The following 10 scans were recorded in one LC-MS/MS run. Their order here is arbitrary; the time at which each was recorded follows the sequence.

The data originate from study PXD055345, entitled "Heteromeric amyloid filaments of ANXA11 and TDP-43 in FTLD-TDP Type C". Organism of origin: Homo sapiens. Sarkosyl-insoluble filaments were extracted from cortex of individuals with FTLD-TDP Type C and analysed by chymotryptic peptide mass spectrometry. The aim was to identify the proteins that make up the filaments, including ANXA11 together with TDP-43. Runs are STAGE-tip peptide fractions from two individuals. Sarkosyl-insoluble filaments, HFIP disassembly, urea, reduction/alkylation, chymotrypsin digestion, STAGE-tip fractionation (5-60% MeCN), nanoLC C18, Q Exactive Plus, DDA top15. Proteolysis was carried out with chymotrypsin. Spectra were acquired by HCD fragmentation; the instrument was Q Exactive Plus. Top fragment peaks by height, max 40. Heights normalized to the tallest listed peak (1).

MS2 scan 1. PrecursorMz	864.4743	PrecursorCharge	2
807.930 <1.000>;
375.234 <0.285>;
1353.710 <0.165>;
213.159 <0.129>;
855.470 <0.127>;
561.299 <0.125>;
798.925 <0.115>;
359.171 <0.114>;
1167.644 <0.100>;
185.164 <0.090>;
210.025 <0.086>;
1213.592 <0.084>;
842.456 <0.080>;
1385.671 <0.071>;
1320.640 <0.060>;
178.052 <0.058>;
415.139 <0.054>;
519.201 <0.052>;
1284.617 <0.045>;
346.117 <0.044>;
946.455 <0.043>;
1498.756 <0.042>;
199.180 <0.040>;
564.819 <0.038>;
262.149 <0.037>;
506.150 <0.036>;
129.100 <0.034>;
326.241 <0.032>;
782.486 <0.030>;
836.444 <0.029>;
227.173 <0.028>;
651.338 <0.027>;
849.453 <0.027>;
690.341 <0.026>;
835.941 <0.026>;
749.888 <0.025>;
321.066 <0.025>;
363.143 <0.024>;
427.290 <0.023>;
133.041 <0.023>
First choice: VIITAGARQQEGESRL
Confidence in the match: 0.99
Peak identities:
y3: 375.234
y5: 561.299
y6: 690.341
y8: 946.455
b2: 213.159
b3: 326.241
b4: 427.290
b8: 782.486
b11: 1167.644
b13: 1353.710
b15++: 798.925
y11-NH3: 1213.592
y12-NH3: 1284.617
y13-NH3: 1385.671
y14-NH3: 1498.756
y14-NH3++: 749.888
a2: 185.164
p-H2O++: 855.470
int(II-CO): 199.180
int(II): 227.173
RT (min): 43.5

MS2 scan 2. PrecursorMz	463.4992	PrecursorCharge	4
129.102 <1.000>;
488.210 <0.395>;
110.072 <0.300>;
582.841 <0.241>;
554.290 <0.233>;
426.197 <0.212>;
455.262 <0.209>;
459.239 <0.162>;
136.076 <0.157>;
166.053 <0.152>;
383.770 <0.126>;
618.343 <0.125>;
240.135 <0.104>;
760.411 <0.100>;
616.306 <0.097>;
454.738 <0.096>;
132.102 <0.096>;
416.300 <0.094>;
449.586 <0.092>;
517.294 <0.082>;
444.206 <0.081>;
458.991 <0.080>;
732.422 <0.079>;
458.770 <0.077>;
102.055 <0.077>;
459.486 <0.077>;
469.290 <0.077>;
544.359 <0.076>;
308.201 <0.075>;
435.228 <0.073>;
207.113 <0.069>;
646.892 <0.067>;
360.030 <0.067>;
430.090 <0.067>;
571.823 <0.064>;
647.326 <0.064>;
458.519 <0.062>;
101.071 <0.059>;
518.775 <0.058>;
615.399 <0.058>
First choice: ERSDKKAYEEAQKRL
Confidence in the match: 0.99
Peak identities:
y1: 132.102
y3: 416.300
y4: 544.359
y5: 615.399
y5++: 308.201
y8++: 518.775
y9++: 554.290
y10++: 618.343
y11+++: 455.262
b4: 488.210
b5: 616.306
a1: 102.055
p-H2O++++: 458.991
p-NH3++++: 459.239
imm. Q: 101.071
imm. Y: 136.076
p-NH3++++ 13C: 459.486
RT (min): 22.6

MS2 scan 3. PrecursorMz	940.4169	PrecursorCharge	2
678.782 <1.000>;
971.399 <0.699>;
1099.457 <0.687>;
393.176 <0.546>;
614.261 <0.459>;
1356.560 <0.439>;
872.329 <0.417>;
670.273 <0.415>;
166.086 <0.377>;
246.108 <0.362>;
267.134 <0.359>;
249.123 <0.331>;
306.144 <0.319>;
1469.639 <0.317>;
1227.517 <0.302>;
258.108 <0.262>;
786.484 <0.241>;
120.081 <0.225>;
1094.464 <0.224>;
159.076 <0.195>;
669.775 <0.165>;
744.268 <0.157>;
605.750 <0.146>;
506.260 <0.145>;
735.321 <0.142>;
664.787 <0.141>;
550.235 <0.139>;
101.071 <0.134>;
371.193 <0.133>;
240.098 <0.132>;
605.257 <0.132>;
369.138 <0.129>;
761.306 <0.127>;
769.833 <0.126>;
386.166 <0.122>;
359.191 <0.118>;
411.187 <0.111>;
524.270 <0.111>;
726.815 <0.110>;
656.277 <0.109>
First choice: TGSNC[+57.0215]SHQVQQELSGTF
Confidence in the match: 0.99
Peak identities:
y1: 166.086
y2: 267.134
y4: 411.187
y5: 524.270
b2: 159.076
b3: 246.108
b7: 744.268
b8: 872.329
b9: 971.399
b10: 1099.457
b10++: 550.235
b11: 1227.517
b11++: 614.261
b12: 1356.560
b12++: 678.782
b13: 1469.639
b13++: 735.321
y2-H2O: 249.123
y3-H2O: 306.144
y4-H2O: 393.176
y5-H2O: 506.260
b11-H2O++: 605.257
b11-NH3++: 605.750
b12-H2O++: 669.775
b12-NH3++: 670.273
b13-NH3++: 726.815
b14-H2O++: 769.833
int(QE-H2O): 240.098
int(QE): 258.108
int(LSGT): 359.191
int(QEL): 371.193
int(QQE): 386.166
imm. Q: 101.071
imm. F: 120.081
RT (min): 64.5

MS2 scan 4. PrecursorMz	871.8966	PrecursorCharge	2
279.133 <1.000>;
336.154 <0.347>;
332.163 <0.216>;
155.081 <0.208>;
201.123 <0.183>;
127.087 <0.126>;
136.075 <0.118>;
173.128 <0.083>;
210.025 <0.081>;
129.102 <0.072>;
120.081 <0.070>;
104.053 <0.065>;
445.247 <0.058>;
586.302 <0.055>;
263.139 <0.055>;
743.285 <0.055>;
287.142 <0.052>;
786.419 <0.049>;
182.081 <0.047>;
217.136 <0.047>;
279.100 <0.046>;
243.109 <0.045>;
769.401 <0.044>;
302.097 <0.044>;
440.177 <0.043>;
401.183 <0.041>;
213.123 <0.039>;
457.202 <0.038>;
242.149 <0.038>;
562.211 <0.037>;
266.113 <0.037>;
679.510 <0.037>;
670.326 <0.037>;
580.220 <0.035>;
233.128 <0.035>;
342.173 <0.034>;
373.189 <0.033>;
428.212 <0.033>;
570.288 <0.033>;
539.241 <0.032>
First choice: SIMIQNVDVYDEGPY
Confidence in the match: 0.99
Peak identities:
y1: 182.081
y2: 279.133
y3: 336.154
y5: 580.220
y6: 743.285
b2: 201.123
b3: 332.163
b4: 445.247
b7: 786.419
y5-H2O: 562.211
b6-NH3: 670.326
a2: 173.128
int(GP-CO): 127.087
int(GP): 155.081
int(IQ): 242.149
int(QN): 243.109
int(VY): 263.139
int(DEG): 302.097
int(QNV): 342.173
int(MIQ): 373.189
int(NVDV): 428.212
int(QNVD): 457.202
imm. M: 104.053
imm. Y: 136.075
RT (min): 94.2

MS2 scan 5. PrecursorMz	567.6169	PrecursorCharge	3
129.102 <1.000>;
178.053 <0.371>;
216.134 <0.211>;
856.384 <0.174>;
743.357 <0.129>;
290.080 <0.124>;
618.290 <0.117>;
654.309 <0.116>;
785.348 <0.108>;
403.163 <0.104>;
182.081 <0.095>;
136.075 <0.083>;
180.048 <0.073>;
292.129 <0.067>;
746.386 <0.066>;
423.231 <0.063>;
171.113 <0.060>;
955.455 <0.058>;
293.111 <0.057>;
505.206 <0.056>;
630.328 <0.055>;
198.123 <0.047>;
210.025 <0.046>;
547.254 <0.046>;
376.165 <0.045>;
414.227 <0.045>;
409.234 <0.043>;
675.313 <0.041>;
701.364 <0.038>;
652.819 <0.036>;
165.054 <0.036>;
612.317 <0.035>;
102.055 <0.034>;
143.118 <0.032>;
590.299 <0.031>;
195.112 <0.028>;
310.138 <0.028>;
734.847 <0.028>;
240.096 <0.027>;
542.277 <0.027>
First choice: SKC[+57.0215]EIKVAMSKEQY
Confidence in the match: 0.99
Peak identities:
y1: 182.081
y2: 310.138
y5: 654.309
y6: 785.348
y7: 856.384
y8: 955.455
y9++: 542.277
y12++: 743.357
b2: 216.134
b3: 376.165
b4: 505.206
b5: 618.290
b6: 746.386
b7++: 423.231
y2-H2O: 292.129
y2-NH3: 293.111
y12-NH3++: 734.847
b2-H2O: 198.123
b7-H2O++: 414.227
a5: 590.299
int(VA-CO): 143.118
int(VA): 171.113
int(C[+57.0215]E): 290.080
int(C[+57.0215]EI): 403.163
imm. E: 102.055
imm. Y: 136.075
RT (min): 36.9

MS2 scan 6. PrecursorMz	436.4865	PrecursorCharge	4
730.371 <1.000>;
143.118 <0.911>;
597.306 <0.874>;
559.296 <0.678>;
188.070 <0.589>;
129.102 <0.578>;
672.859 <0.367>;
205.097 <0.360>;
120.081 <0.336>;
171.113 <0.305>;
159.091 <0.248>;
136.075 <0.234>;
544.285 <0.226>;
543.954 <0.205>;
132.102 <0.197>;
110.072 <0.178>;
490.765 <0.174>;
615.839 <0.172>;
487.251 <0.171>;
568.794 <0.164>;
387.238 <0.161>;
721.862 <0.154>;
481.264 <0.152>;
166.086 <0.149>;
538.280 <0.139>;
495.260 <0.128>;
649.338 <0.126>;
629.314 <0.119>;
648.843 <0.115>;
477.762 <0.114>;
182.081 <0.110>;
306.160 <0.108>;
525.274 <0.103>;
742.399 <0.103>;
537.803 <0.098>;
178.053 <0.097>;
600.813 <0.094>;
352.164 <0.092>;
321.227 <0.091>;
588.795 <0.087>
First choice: LGLDNIHRITSQGRY
Confidence in the match: 0.99
Peak identities:
y1: 182.081
y8++: 490.765
y9++: 559.296
y10++: 615.839
y11++: 672.859
y12++: 730.371
y12+++: 487.251
y14+++: 543.954
b2: 171.113
y12-NH3++: 721.862
b5-H2O: 495.260
a2: 143.118
imm. H: 110.072
imm. Y: 136.075
y14+++ 13C: 544.285
RT (min): 65.2

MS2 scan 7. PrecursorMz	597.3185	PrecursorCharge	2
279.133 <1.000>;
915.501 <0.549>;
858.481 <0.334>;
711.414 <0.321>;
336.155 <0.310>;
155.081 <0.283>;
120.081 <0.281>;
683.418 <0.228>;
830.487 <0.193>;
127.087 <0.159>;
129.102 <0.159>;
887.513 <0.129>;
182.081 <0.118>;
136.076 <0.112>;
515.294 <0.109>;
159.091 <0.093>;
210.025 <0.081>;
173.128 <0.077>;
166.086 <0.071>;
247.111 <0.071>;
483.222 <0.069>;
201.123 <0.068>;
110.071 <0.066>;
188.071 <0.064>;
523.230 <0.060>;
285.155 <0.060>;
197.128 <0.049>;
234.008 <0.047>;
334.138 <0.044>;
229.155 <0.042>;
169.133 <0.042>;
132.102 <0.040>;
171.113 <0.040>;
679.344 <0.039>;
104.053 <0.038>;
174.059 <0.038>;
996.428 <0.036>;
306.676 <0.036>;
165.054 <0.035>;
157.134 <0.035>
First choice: SRGLTPVFGPY
Confidence in the match: 0.99
Peak identities:
y1: 182.081
y2: 279.133
y3: 336.155
y4: 483.222
y6: 679.344
b5: 515.294
b6++: 306.676
b7: 711.414
b8: 858.481
b9: 915.501
a7: 683.418
a8: 830.487
a9: 887.513
int(GP-CO): 127.087
int(GP): 155.081
int(PV-CO): 169.133
int(GL): 171.113
int(PV): 197.128
imm. F: 120.081
imm. Y: 136.076
RT (min): 85.8

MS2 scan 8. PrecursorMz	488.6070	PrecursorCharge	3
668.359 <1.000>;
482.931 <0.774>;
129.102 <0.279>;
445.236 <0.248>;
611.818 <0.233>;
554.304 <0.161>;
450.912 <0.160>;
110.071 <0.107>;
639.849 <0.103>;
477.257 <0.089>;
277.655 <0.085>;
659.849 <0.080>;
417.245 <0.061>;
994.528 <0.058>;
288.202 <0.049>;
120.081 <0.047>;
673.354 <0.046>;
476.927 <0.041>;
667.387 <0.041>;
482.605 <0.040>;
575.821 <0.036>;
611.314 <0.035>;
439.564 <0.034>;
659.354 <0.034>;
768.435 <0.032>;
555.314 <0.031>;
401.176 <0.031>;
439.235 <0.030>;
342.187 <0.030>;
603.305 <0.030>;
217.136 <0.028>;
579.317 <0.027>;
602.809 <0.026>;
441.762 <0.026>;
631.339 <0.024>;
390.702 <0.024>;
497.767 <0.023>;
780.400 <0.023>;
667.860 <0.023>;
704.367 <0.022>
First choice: KGQRPETLHERL
Confidence in the match: 0.99
Peak identities:
y2: 288.202
y3: 417.245
y4: 554.304
y4++: 277.655
y5: 667.387
y6: 768.435
y8: 994.528
y8++: 497.767
y9++: 575.821
y10++: 639.849
y11++: 668.359
y10-NH3++: 631.339
y11-H2O++: 659.354
y11-NH3++: 659.849
b7-NH3: 780.400
b7-NH3++: 390.702
p-H2O+++: 482.605
p-NH3+++: 482.931
int(GQR): 342.187
imm. H: 110.071
RT (min): 18.4

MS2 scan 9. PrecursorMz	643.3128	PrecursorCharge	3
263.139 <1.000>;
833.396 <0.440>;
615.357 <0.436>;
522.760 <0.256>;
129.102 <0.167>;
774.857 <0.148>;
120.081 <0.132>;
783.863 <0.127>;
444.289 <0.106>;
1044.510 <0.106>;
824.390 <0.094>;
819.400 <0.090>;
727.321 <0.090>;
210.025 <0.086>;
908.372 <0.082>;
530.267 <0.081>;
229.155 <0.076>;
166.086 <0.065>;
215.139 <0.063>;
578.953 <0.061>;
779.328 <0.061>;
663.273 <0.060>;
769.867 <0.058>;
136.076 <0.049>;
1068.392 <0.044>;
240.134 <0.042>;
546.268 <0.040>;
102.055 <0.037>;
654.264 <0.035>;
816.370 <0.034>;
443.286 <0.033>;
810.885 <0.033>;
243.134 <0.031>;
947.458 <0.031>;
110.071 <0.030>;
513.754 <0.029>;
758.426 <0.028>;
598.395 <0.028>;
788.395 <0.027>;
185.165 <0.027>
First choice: SNERYEEC[+57.0215]KEKLVPF
Confidence in the match: 0.99
Peak identities:
y1: 166.086
y2: 263.139
b6: 779.328
b7: 908.372
b10++: 663.273
b11++: 727.321
b12++: 783.863
b13++: 833.396
b10-H2O++: 654.264
b12-H2O++: 774.857
b13-H2O++: 824.390
int(C[+57.0215]KEK): 546.268
imm. E: 102.055
imm. F: 120.081
imm. Y: 136.076
RT (min): 60.2

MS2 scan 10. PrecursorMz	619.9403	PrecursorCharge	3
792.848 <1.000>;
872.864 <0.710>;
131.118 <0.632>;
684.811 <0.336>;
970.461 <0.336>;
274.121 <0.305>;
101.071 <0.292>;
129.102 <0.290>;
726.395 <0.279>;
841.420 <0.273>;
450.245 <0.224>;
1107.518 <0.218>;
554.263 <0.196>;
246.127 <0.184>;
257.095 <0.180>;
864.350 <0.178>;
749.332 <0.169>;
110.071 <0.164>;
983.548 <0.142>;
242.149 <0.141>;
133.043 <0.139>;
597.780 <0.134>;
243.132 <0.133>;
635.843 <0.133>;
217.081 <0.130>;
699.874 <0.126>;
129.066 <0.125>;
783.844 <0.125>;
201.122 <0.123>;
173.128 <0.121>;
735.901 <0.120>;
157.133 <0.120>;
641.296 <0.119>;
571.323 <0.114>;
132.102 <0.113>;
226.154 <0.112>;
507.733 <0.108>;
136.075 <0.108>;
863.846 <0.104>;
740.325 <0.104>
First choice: IC[+57.0215]SESSSHEDYIRQF
Confidence in the match: 0.99
Peak identities:
y3: 450.245
y5: 726.395
y6: 841.420
y7: 970.461
y8: 1107.518
y8++: 554.263
y9++: 597.780
y10++: 641.296
y11++: 684.811
y12++: 749.332
y13++: 792.848
y14++: 872.864
b2: 274.121
y12-H2O++: 740.325
y13-H2O++: 783.844
y14-NH3++: 864.350
a2: 246.127
int(SE): 217.081
imm. Q: 101.071
imm. H: 110.071
imm. C(cam): 133.043
imm. Y: 136.075
RT (min): 54.4